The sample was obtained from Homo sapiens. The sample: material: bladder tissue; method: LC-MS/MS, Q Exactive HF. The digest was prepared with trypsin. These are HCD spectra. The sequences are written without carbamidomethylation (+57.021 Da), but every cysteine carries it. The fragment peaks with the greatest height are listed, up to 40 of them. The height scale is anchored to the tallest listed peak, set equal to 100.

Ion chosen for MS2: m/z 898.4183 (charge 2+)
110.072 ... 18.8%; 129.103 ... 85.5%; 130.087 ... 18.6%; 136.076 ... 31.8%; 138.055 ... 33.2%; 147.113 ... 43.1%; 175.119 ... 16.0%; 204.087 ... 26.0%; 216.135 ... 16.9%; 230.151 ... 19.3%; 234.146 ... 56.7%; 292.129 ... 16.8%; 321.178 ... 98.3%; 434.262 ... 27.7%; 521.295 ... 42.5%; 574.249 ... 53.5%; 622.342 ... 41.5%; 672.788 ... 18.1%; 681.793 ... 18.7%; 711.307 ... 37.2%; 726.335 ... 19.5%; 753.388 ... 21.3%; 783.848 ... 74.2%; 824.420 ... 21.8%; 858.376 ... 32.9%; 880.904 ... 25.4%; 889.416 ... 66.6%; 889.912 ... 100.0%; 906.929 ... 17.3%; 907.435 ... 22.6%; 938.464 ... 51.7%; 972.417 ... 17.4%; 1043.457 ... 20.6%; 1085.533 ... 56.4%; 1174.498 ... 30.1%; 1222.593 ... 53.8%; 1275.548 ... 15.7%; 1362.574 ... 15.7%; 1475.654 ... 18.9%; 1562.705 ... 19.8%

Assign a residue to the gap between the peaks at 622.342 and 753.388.
The peaks are 131.046 apart, matching methionine (M) with residue mass 131.040.

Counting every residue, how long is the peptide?
Residues: 16.

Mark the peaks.
889.912  prec-NH3²⁺
321.178  y3
129.103  y1-H2O
783.848  y14²⁺
889.416  prec-H2O²⁺
234.146  y2
1085.533  y10
1222.593  y11
574.249  b5
938.464  y9
147.113  y1
521.295  y5
622.342  y6
711.307  b6
858.376  b7
1174.498  b10
434.262  y4
824.420  y8
753.388  y7
1043.457  b9
1562.705  b14
726.335  y13²⁺
230.151  b2
1475.654  b13
110.072  Imm-H
681.793  b12²⁺
130.087  y1-NH3
672.788  b12-H2O²⁺
972.417  b8
216.135  y2-H2O
1362.574  b12
1275.548  b11

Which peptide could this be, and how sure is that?
TKDNDHFNAMTSLSSK
Confidence: confident, 99%

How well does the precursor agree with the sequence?
The deviation from the calculated m/z of 898.4176 is +0.8 ppm.